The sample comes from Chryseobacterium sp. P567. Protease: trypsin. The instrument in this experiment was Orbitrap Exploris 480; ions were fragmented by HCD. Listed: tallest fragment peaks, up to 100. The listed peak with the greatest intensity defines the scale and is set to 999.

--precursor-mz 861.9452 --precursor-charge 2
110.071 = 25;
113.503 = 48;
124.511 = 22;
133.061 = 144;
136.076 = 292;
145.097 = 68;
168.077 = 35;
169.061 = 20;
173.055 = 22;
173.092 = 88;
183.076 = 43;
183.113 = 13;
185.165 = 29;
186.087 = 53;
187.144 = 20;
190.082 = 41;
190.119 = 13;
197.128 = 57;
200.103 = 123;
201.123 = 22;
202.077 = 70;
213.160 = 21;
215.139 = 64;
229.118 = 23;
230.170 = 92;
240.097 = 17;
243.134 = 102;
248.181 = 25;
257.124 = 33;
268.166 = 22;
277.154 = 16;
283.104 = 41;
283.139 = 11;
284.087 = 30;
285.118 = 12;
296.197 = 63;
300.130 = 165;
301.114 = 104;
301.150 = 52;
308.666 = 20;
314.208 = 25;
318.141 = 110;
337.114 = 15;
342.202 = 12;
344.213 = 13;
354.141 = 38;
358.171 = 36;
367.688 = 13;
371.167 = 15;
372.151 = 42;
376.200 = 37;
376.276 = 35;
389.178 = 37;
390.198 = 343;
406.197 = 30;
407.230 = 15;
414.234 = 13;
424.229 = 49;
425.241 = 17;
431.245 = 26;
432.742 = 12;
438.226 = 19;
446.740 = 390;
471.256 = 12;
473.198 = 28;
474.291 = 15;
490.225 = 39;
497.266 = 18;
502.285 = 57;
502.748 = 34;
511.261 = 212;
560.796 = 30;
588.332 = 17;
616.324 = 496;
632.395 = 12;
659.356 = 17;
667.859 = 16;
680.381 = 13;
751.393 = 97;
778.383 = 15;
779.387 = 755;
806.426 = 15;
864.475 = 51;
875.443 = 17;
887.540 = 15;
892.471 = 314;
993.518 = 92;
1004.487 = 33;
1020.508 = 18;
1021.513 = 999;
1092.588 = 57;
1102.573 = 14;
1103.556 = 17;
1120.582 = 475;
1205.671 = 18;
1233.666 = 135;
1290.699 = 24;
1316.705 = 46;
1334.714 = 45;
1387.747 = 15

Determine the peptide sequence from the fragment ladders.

The precursor ion at m/z 861.9452 carries charge 2+, so its neutral mass is 1721.876 Da.

y fragments, read from the C-terminus, starting with one water and one proton (19.018):
y1 133.061: +114.043 = N
y2 190.082: +57.021 = G
y3 318.141: +128.059 = Q
y4 389.178: +71.037 = A
y5 490.225: +101.047 = T
End of the y ladder to MH+: 1232.66 = unidentified residues

The b-ion series, read from the N-terminus, with a start of 1.007 (one proton):
b ion 344.213: +343.206 = perhaps N, or G + G, after taking off the terminal +229.16
b ion 431.245: +87.032 = S
b ion 502.285: +71.040 = A
b ion 616.324: +114.039 = N
b ion 779.387: +163.063 = Y
b ion 892.471: +113.084 = L/I
b ion 1021.513: +129.042 = E
b ion 1120.582: +99.069 = V
b ion 1233.666: +113.084 = L/I
b ion 1334.714: +101.048 = T

The steps fix [343.206 Da]SANYLEVLTAQGN, where a mass stands for residues that they leave open. Each L may be isoleucine.

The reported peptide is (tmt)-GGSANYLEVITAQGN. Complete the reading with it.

343.206: (tmt)-GG, 343.206 by calculation
The whole peptide comes to 1721.879 Da, against 1721.876 measured.

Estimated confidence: near certain, 99%
Fragment matches:
y1+ 133.061
y2+ 190.082
y3+ 318.141
y4+ 389.178
y5+ 490.225
b2+ 344.213
b3+ 431.245
b4+ 502.285
b5+ 616.324
b6+ 779.387
b7+ 892.471
b8+ 1021.513
b9+ 1120.582
b10+ 1233.666
b11+ 1334.714
y2-NH3+ 173.055
y3-H2O+ 300.130
y3-NH3+ 301.114
y4-H2O+ 371.167
y4-NH3+ 372.151
y5-NH3+ 473.198
b7-NH3+ 875.443
b8-NH3+ 1004.487
b9-H2O+ 1102.573
b9-NH3+ 1103.556
b11-H2O+ 1316.705
b12-H2O+ 1387.747
a5+ 588.332
a6+ 751.393
a7+ 864.475
a8+ 993.518
a9+ 1092.588
a10+ 1205.671
int TA-CO 145.097
int TA 173.092
int VI-CO 185.165
int AN 186.087
int IT-CO 187.144
int IT-H2O 197.128
int AQ 200.103
int EV-CO 201.123
int VI 213.160
int IT 215.139
int EV 229.118
int LE 243.134
int AQG 257.124
int YL 277.154
int TAQ-H2O 283.139
int VIT-H2O 296.197
int TAQ 301.150
int VIT 314.208
int LEV 342.202
int TAQG 358.171
int YLE 406.197
int ITAQ 414.234
imm(Y) 136.076
tag ion 230.170